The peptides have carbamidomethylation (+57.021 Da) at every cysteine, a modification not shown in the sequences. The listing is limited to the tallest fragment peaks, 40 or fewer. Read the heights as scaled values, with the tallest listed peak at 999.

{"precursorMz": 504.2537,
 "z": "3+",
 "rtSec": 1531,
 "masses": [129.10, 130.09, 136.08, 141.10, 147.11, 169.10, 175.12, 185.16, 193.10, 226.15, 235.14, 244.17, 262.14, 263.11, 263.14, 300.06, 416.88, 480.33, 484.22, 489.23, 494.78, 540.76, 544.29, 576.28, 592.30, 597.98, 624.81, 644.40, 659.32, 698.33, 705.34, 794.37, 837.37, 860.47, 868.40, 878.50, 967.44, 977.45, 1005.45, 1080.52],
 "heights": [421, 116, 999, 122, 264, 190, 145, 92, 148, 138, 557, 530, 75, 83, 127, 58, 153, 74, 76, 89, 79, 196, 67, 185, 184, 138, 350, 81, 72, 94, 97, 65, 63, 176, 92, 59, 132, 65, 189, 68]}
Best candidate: VYPALGNHDYHPK
Conf.: very strong
Modifications: none
Monoisotopic mass: 1509.7365 Da
Precursor mass error: +1.9 ppm
Matched intensity: 69%
Backbone bonds with an ion: 8 of 12
Precursor neutral mass: 1509.739 Da
Peptide ends: one end was not made by the enzyme
Residues whose order the peaks leave open: V1-Y2, G6-H8, Y10-H11
Fragment matches:
  147.11 y1+
  244.17 y2+
  544.29 y4+
  659.32 y5+
  967.44 y8+
  484.22 y8++
  1080.52 y9+
  540.76 y9++
  576.28 y10++
  624.81 y11++
  416.88 y11+++
  263.14 b2+
  129.10 y1-H2O+
  130.09 y1-NH3+
  226.15 y2-H2O+
  235.14 a2+
  141.10 internal PA-CO
  169.10 internal PA
  136.08 immonium Y

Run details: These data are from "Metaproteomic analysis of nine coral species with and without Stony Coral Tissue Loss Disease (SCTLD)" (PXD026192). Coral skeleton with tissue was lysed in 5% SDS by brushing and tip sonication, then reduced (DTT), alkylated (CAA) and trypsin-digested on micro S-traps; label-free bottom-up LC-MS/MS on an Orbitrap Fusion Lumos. Experimental condition: organism: Meandrina meandrites; material: coral nubbin (tissue with skeleton). Enzymatic digestion was performed using trypsin. The spectra were recorded on Orbitrap Fusion Lumos.